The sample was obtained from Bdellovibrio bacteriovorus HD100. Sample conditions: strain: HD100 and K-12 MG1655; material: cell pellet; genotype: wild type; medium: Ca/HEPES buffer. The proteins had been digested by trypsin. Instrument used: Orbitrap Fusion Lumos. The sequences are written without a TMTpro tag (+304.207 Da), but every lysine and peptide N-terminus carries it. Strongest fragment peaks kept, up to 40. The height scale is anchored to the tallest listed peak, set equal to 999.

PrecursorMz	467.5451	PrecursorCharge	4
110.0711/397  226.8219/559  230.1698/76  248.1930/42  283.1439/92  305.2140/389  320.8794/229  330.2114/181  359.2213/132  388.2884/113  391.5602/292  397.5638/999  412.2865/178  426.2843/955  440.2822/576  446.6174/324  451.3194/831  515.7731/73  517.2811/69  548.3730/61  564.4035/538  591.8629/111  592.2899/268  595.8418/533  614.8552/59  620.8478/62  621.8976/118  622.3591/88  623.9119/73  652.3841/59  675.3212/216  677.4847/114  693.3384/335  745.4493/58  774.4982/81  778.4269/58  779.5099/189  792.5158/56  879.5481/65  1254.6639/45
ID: NKHSDIIK
Probability: 0.99
Formula: C65[13C]21H146N16[15N]6O22; Theoretical neutral mass: 1866.1509 Da; Precursor mass error: +0.2 ppm; Share of listed intensity explained: 55%; Backbone bonds with an ion: 6 of 7; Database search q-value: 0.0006; Protein match: ATP synthase subunit alpha (atpA, Q6MGM5); Residues: 468-475; Observed mass: 1866.151 Da; Order not shown by the fragments: N1-K2
Assigned peaks:
* 451.3194 = y1
* 564.4035 = y2
* 677.4847 = y3
* 792.5158 = y4
* 879.5481 = y5
* 426.2843 = b2^2
* 330.2114 = b3^3
* 359.2213 = b4^3
* 595.8418 = b5^2
* 397.5638 = b5^3
* 652.3841 = b6^2
* 774.4982 = y4-18
* 110.0711 = imm. H
* 305.2140 = tag ion